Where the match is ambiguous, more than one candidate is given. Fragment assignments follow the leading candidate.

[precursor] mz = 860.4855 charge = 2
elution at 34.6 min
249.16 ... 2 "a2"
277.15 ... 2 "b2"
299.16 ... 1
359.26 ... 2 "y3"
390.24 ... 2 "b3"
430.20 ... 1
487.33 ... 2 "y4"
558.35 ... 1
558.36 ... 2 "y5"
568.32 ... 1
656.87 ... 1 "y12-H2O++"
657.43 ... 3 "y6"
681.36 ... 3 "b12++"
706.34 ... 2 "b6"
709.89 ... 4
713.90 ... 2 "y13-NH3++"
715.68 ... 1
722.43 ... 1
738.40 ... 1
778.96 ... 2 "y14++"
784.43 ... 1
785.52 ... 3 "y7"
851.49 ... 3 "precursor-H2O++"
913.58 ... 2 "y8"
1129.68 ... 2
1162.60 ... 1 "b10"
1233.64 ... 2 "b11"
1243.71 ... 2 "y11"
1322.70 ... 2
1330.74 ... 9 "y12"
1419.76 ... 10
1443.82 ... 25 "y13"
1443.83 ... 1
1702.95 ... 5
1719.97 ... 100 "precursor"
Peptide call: YILSDNTQKVAQIVK [near certain, 99%]
Modified residues: none | Chemical formula: C77H130N20O24 | Precursor error: -0.1 ppm | Share of listed intensity explained: 83% | Backbone bonds with an ion: 11 of 14 | Measured neutral mass: 1718.956 Da | Order not shown by the fragments: D5-N6, I13-K15

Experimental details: The sample analysed here came from Chryseobacterium nematophagum. Experimental condition: material: culture supernatant (secreted proteins); genotype: wild type; time: overnight culture; extract: TCA precipitation. Digestion: trypsin. Mass spectrometer: timsTOF HT.